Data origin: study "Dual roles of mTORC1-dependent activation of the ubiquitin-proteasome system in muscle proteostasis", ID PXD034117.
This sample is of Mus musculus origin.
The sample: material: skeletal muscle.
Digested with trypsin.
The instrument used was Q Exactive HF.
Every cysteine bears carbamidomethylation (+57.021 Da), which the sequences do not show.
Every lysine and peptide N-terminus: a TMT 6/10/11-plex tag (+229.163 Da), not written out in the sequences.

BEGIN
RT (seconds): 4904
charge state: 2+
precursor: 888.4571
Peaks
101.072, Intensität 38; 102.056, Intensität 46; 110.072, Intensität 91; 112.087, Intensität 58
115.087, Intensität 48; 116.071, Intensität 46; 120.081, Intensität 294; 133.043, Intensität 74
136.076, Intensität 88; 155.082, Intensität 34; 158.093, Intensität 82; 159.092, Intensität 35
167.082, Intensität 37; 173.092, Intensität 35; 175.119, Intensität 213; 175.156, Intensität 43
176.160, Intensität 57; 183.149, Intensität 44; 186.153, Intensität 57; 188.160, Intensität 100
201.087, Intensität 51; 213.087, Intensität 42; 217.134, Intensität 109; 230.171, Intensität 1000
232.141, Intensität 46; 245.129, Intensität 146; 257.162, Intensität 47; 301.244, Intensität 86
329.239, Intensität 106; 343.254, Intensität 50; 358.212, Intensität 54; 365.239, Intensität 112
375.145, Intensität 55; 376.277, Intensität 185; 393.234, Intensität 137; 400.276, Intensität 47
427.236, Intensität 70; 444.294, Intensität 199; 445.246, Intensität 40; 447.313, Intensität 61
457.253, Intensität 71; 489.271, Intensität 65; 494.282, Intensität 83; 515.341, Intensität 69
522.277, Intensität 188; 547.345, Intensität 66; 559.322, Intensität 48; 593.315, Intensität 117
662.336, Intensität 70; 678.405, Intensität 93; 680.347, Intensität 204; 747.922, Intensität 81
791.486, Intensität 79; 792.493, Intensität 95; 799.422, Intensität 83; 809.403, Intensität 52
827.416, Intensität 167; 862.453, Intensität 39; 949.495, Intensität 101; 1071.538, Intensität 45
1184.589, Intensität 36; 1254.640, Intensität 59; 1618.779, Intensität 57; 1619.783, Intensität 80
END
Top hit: YEASFPFLSLCGR
Certainty: very strong
Monoisotopic mass: 1774.8915 Da | Error: +4.6 ppm | Intensity explained: 56% | Cleavages seen: 8 of 12 | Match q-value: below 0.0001 | Protein match: UPF0598 protein C8orf82 homolog (Q8VE95) | Organism: Mus musculus | Observed mass: 1774.900 Da | Residues the ladder does not order: P6-F7, L8-C11
Matched peaks:
- y1, 175.119
- y2, 232.141
- y8, 949.495
- y11, 1254.640
- b1, 393.234
- b2, 522.277
- b3, 593.315
- b4, 680.347
- b5, 827.416
- b7, 1071.538
- y1-17, 158.093
- y3-17, 375.145
- b4-18, 662.336
- b5-18, 809.403
- a1, 365.239
- a2, 494.282
- a5, 799.422
- int PFL, 358.212
- int PFLS, 445.246
- immonium E, 102.056
- immonium R-17, 112.087
- immonium F, 120.081
- immonium C(cam), 133.043
- immonium Y, 136.076
- intact tag, 230.171